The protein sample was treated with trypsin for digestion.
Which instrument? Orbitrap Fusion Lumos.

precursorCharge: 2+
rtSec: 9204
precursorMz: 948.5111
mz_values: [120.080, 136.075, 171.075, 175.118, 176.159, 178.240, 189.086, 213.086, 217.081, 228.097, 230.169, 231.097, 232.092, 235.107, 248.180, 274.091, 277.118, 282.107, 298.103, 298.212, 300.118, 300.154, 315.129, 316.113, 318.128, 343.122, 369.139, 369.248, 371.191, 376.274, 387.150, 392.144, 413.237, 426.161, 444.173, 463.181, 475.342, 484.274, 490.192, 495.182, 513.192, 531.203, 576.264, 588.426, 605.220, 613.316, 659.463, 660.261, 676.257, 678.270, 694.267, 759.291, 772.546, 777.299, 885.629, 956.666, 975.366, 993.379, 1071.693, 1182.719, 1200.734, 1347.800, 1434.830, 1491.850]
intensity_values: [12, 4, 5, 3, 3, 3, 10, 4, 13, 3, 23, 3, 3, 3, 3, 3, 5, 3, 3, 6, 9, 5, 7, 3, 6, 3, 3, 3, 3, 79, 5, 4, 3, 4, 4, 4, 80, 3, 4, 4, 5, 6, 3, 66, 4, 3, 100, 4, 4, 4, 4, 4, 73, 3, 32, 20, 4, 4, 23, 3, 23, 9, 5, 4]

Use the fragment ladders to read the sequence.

The precursor appears at m/z 948.5111 with charge 2+; its neutral mass is 1895.008 Da.

For the y series, read from the C-terminus and start from water plus a proton (19.018):
y1 376.274: +357.256 = K(+229.16)
y2 475.342: +99.068 = V
y3 588.426: +113.084 = L/I
y4 659.463: +71.037 = A
y5 772.546: +113.083 = L/I
y6 885.629: +113.083 = L/I
y7 956.666: +71.037 = A
y8 1071.693: +115.027 = D
y9 1200.734: +129.041 = E
y10 1347.800: +147.066 = F
y11 1434.830: +87.030 = S
y12 1491.850: +57.020 = G
Interval from the last y ion to the full peptide (MH+): 404.16 = an open gap

b fragments, read from the N-terminus, starting with one proton (1.007):
b2 217.081: +216.074 = a gap consistent with D + T, or E + S
b3 318.128: +101.047 = T

b 318.128 plus y 1491.850 differs from the neutral mass plus two protons by 87.04 = S

Combined: {216.074}TSGSFEDALLALVK(tmt). These steps give only the mass of each gap. Each L may be isoleucine.

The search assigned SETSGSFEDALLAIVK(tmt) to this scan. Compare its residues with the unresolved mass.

SE accounts for the 216.074 gap (calc. 216.075).
Peptide mass: 1895.009 Da (calculated).

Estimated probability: 99%
Peak identities: 120.080 (imm F), 189.086 (a(2)), 213.086 (ET-18 internal), 217.081 (b(2)), 230.169 (tag ion), 231.097 (ET internal), 232.092 (SGS internal), 235.107 (SF internal), 277.118 (FE internal), 298.103 (EDA-18 internal), 298.212 (ALL internal), 300.118 (b(3)-18), 300.154 (DAL internal), 316.113 (EDA internal), 318.128 (b(3)), 369.248 (ALLA internal), 376.274 (y(1)), 387.150 (b(4)-18), 392.144 (FED internal), 413.237 (DALL internal), 444.173 (b(5)-18), 463.181 (FEDA internal), 475.342 (y(2)), 531.203 (b(6)-18), 588.426 (y(3)), 659.463 (y(4)), 678.270 (b(7)-18), 772.546 (y(5)), 885.629 (y(6)), 956.666 (y(7)), 993.379 (b(10)-18), 1071.693 (y(8)), 1182.719 (y(9)-18), 1200.734 (y(9)), 1347.800 (y(10)), 1434.830 (y(11)), 1491.850 (y(12))